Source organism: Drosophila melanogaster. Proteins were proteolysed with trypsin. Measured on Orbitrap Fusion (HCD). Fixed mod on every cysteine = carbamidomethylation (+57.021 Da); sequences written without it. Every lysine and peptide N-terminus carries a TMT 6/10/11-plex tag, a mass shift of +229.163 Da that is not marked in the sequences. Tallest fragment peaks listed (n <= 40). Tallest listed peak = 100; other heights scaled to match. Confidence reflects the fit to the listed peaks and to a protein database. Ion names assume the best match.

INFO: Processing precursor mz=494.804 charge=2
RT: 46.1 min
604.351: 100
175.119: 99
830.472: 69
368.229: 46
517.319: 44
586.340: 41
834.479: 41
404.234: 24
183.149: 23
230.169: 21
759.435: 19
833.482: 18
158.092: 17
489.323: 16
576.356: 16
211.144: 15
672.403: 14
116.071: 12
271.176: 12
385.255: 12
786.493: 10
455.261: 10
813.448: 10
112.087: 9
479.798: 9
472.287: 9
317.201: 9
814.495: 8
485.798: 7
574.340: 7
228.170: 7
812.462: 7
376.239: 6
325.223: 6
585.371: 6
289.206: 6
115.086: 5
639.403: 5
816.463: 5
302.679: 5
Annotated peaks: 175.119 (y1+) | 385.255 (y3+) | 472.287 (y4+) | 585.371 (y5+) | 672.403 (y6+) | 317.201 (b1+) | 404.234 (b2+) | 517.319 (b3+) | 604.351 (b4+) | 158.092 (y1-NH3+) | 271.176 (y2-NH3+) | 368.229 (y3-NH3+) | 455.261 (y4-NH3+) | 586.340 (b4-H2O+) | 289.206 (a1+) | 376.239 (a2+) | 489.323 (a3+) | 576.356 (a4+) | 485.798 (precursor-H2O++) | 183.149 (int(PL-CO)) | 211.144 (int(PL)) | 112.087 (R-NH3 immonium) | 230.169 (whole tag)
Peptide: SSLSPLR
P(correct): 99%
Formula: C40[13C]4H78N11[15N]O13; Theoretical neutral mass: 987.5916 Da; Bonds covered: 5 of 6; Protein: Uncharacterized protein CG45076 (CG45076, C0HK92); Protein positions: 150-156; Order not fixed by the main ion series: P5-L6